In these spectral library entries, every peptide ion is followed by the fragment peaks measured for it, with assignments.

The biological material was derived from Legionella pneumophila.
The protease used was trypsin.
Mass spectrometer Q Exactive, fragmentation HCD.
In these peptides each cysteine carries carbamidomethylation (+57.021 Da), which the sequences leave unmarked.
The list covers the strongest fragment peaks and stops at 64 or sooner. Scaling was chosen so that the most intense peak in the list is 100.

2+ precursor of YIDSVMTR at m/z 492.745
104.053 4 immonium M
110.072 13
119.082 3
120.081 8
129.102 18
130.086 3
133.043 5
136.076 90 immonium Y
147.113 5
159.076 2
165.055 7
166.053 3
171.149 13
173.128 4
175.119 7 y1
182.081 16
199.144 3
199.180 6
201.123 3 internal ID-CO
212.139 3
215.139 3
226.119 3
229.118 3 internal ID
231.113 2
234.145 2
240.134 3
244.129 2
249.160 76 a2
259.140 4
260.197 4
262.085 2
269.113 6
277.155 8 b2
279.137 4
284.124 2 internal DSV-H2O
302.134 2 internal DSV
302.367 7
342.177 3
374.239 3
390.180 4 y3-NH3
392.181 2 b3
407.207 7 y3
430.193 2
488.283 7
495.194 2
496.230 4
497.214 7
499.215 4
506.275 5 y4
517.225 6
593.307 27 y5
601.367 12
605.271 8
616.293 5
628.254 4
690.324 4 y6-H2O
699.292 3
708.335 100 y6
757.409 2
761.397 10
768.314 2
821.419 12 y7
862.445 6
872.349 2
Estimated confidence: near certain

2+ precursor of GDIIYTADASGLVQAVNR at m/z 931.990
120.081 8
129.103 5
136.076 14 immonium Y
159.092 5
166.087 6
175.119 11 y1
187.108 5
197.129 6
199.181 7 internal II-CO
201.124 7
212.957 9
215.140 7
227.176 7 internal II
229.155 14
237.091 5
249.160 7 internal IY-CO
258.145 12 a3
265.119 7 internal YT
272.136 5 y2-NH3
277.155 8 internal IY
279.098 6
286.140 100 b3
289.162 29 y2
316.187 6
336.120 8
341.183 5
357.178 6
371.229 13 a4
388.231 13 y3
399.225 30 b4
404.182 8
421.209 9
440.215 7
447.228 7
449.204 14
459.268 24 y4
473.241 6
488.252 6
517.267 5
534.294 8 a5
550.251 6
553.299 6
560.273 8
562.288 8 b5
587.327 33 y5
599.284 6
617.295 8
663.335 5 b6
686.317 11
686.396 31 y6
704.327 12
716.364 5 b7-H2O
788.421 5
799.480 11 y7
848.417 15
856.502 42 y8
943.534 53 y9
1014.572 41 y10
1032.537 5
1129.599 54 y11
1200.636 46 y12
1301.684 57 y13
1446.739 5 y14-H2O
1464.747 40 y14
Estimated confidence: near certain

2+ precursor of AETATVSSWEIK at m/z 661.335
102.055 14 immonium E
110.072 7
120.081 43
129.102 17 y1-H2O
130.086 11 y1-NH3
136.076 7
145.097 17
147.113 25 y1
155.081 19
173.092 89 a2
173.128 10 internal TV-CO
201.087 80 b2
201.123 9 internal TV
213.087 7
223.108 7
229.155 40
233.132 22
244.165 12
249.123 18
251.103 7
256.129 17
260.197 23 y2
261.127 56
274.140 10 a3
277.118 9
284.124 39 b3-H2O
302.134 29 b3
302.360 11
314.171 6
316.129 6 internal WE
327.166 15
327.202 6
330.202 22
332.164 38
355.161 18 b4-H2O
355.197 6
367.161 9
369.213 17
371.228 9 y3-H2O
383.229 10
389.239 11 y3
403.161 6 internal SWE
405.216 7
415.201 36
432.245 7
433.211 64
438.198 9
456.209 10 b5-H2O
466.230 6
466.245 6 y8-H2O++
490.193 16 internal SSWE
537.266 6
552.290 15 y10-H2O++
555.277 6 b6-H2O
575.319 13 y4
579.350 6
643.350 14
672.298 6
749.383 100 y6
848.451 52 y7
949.499 78 y8
1020.536 31 y9
1103.573 7 y10-H2O
1121.583 39 y10
Estimated confidence: near certain

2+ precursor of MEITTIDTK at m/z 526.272
102.056 4 immonium E
104.053 58 immonium M
120.081 3
129.103 14 y1-H2O
130.087 4 y1-NH3
136.076 13
147.113 9 y1
159.077 3
165.055 6
170.064 10
175.119 11
182.082 9
185.092 3 internal TT-H2O
187.144 7 internal IT-CO
188.074 37
197.129 9 internal IT-H2O
198.059 4
203.103 4 internal TT
214.260 4
214.268 5
214.273 3
215.085 4
215.139 15 internal IT
216.069 3
217.082 4 internal DT
227.103 3
230.150 6 y2-H2O
233.096 83 a2
243.080 3 b2-H2O
243.135 4 internal EI
244.064 5
248.161 45 y2
261.091 100 b2
280.166 3
295.152 3
298.177 13 internal ITT-H2O
302.360 5
312.156 3 internal TID-H2O
316.188 3 internal ITT
326.172 3
330.166 7 internal TID
345.177 4 y3-H2O
363.188 25 y3
369.200 3
374.175 7 b3
409.209 4
427.219 5
431.215 9 internal TTID
476.273 13 y4
508.300 5
509.284 6
514.252 3
544.299 6
559.310 3 y5-H2O
577.321 26 y5
660.358 6 y6-H2O
678.369 62 y6
687.376 3
737.393 7
773.441 7 y7-H2O
791.453 71 y7
808.429 4
902.486 8 y8-H2O
920.496 25 y8
Estimated confidence: near certain